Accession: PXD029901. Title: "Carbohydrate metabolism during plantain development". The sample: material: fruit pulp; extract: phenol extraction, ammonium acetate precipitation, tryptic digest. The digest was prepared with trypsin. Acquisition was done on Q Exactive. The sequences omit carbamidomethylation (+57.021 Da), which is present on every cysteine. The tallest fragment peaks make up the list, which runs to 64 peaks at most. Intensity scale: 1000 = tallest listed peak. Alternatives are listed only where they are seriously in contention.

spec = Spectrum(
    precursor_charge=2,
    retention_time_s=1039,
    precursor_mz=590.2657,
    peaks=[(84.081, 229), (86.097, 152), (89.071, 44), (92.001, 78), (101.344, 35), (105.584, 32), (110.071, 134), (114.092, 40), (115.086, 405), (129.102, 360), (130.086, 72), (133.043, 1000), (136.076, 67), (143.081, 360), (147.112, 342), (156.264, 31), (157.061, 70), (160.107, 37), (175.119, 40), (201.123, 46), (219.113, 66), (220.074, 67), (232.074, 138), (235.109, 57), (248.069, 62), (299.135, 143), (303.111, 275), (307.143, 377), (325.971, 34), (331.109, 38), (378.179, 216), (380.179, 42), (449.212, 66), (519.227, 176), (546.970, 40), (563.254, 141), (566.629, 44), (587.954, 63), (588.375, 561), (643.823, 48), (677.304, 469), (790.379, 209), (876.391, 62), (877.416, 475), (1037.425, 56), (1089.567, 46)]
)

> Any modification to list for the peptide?
No reportable modification.

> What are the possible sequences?
AACSLNNAACK - 0.99

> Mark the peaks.
imm(K-NH3) (84.081), imm(L/I) (86.097), a2 (115.086), y1-H2O (129.102), y1-NH3 (130.086), imm(C(cam)) (133.043), b2 (143.081), y1 (147.112), internal SL (201.123), internal CS-CO (220.074), internal AC (232.074), internal CS (248.069), b3 (303.111), y2 (307.143), y3 (378.179), y4 (449.212), y9 2+ (519.227), y5 (563.254), y6 (677.304), y7 (790.379), y8 (877.416)

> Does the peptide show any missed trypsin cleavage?
Zero missed sites.